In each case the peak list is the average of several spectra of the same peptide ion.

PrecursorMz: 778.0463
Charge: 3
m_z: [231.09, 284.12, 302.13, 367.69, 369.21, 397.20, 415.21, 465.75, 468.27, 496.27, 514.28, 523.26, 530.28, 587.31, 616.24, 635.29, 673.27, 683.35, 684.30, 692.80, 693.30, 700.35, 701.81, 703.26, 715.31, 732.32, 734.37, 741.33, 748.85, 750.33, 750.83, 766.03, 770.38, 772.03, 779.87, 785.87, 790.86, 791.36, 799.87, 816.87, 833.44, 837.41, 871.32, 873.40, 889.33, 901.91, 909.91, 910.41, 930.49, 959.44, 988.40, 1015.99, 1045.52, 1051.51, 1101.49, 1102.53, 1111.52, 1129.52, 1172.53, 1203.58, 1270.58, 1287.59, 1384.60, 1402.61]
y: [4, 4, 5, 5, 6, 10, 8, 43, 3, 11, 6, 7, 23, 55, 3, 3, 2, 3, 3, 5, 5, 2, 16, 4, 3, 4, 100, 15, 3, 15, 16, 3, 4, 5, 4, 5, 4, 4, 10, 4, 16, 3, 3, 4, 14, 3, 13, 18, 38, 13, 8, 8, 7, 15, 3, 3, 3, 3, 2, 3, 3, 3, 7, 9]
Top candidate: ETALVWHYEGTDPVFGPSQAK
Estimated probability: 0.99
PTMs: none
Molecular formula: C107H154N26O33
Calculated mass: 2331.1172 Da
Cleavages seen: 13 of 20
Interpreted peaks: 231.09 -> b2; 284.12 -> b3-H2O; 302.13 -> b3; 367.69 -> y7 2+; 397.20 -> b4-H2O; 415.21 -> b4; 465.75 -> y9 2+; 496.27 -> b5-H2O; 514.28 -> b5; 523.26 -> y10 2+; 530.28 -> y5; 587.31 -> y6; 616.24 -> internal-WHYE; 635.29 -> b11-H2O 2+; 692.80 -> b12-H2O 2+; 693.30 -> b12-H2O 2+ M+1; 700.35 -> b6; 701.81 -> b12 2+; 734.37 -> y7; 741.33 -> b13-H2O 2+; 750.33 -> b13 2+; 750.83 -> b13 2+ M+1; 772.03 -> precursor-H2O 3+; 790.86 -> b14-H2O 2+; 791.36 -> b14-H2O 2+ M+1; 799.87 -> b14 2+; 816.87 -> y15 2+; 833.44 -> y8; 837.41 -> b7; 873.40 -> b15 2+; 901.91 -> b16 2+; 909.91 -> y16 2+; 910.41 -> y16 2+ M+1; 930.49 -> y9; 959.44 -> y17 2+; 1015.99 -> y18 2+; 1045.52 -> y10; 1051.51 -> y19 2+; 1111.52 -> b9-H2O; 1129.52 -> b9; 1203.58 -> y12; 1287.59 -> b11; 1384.60 -> b12-H2O; 1402.61 -> b12

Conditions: This one is from Zea mays. Fragmentation = CID.